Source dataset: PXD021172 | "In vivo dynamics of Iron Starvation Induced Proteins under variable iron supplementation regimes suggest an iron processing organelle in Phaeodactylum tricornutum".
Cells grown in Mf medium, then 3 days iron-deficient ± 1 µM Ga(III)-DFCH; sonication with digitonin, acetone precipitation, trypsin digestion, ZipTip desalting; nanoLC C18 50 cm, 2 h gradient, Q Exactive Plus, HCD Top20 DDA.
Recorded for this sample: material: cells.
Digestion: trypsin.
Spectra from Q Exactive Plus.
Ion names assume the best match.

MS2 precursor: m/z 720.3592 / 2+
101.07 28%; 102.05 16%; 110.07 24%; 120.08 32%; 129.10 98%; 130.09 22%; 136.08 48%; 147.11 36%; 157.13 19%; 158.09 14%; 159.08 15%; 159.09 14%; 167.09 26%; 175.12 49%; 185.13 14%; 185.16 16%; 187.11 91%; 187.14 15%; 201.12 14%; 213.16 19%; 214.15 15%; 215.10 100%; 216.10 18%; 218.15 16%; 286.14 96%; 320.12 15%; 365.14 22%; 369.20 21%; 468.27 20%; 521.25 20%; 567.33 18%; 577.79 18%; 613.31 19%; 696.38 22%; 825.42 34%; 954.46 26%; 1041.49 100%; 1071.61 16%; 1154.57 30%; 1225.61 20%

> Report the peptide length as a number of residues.
The peptide is 12 residues long.

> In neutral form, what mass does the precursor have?
In daltons, 1438.704, from (m/z − 1.00728) × 2.

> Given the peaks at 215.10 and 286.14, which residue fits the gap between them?
The step is 71.04; alanine (A) has residue mass 71.04 and matches it.

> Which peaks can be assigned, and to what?
175.12 is y1, 369.20 is y2, 468.27 is y3, 567.33 is y4, 696.38 is y5, 825.42 is y6, 954.46 is y7, 1041.49 is y8, 521.25 is y8++, 1154.57 is y9, 577.79 is y9++, 1225.61 is y10, 613.31 is y10++, 215.10 is b2, 286.14 is b3, 158.09 is y1-NH3, 187.11 is a2, 157.13 is int(AL-CO), 185.13 is int(AL), 201.12 is int(LS), 102.05 is immonium E, 110.07 is immonium H

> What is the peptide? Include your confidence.
DVALSEEEVVH[Carbamidomethyl]R (prob. 90%)

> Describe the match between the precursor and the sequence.
The expected m/z is 720.3599, making the error -1.0 ppm.

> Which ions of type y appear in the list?
y1, y2, y3, y4, y5, y6, y7, y8, y9 and y10.

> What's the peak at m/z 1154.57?
The signal at m/z 1154.57 corresponds to y9, namely the last 9 residues (LSEEEVVHR), charge 1+.

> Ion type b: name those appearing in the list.
b2 and b3.